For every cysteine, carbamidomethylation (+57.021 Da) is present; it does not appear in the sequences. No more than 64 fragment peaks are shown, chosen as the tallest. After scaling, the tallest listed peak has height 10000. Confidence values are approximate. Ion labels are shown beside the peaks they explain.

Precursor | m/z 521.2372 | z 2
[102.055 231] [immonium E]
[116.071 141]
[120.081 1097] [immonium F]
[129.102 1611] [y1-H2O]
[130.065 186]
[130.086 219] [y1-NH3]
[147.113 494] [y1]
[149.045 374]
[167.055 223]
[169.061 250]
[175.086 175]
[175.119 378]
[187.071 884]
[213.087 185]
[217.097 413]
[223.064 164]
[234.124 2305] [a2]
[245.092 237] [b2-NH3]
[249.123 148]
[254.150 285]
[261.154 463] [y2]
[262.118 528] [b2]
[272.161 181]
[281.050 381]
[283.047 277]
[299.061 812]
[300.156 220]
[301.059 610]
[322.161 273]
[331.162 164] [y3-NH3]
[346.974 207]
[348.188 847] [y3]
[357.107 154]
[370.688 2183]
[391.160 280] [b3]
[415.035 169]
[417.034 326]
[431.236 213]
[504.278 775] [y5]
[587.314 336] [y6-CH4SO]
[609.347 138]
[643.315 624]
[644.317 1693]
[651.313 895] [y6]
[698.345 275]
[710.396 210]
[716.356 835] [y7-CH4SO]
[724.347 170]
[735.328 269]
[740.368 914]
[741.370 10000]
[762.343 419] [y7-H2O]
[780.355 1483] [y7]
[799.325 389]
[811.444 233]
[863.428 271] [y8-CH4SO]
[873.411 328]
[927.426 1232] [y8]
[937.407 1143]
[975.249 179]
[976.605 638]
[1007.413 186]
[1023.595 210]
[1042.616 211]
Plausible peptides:
  NFEM[Oxidation]GVSNK (confidence 0.99)
Molecular formula: C43H68N12O16S | Calculated mass: 1040.4597 Da | Precursor error: +0.1 ppm | Intensity explained: 35% | Bonds covered: 7 of 8 | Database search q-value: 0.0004 | Stretches of unproven order: G5-V6

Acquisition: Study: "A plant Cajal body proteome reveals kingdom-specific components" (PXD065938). Sample species: Nicotiana benthamiana. Recorded for this sample: material: leaf nuclear fractions and isolated Cajal bodies; extract: fluorescence-activated sorted nuclei and particles, crosslink reversed; method: label-free, Orbitrap Exploris 480, top20 HCD; pooled peak list. The protease used was trypsin. Charge deconvolution was applied to those fragments whose charge was readable.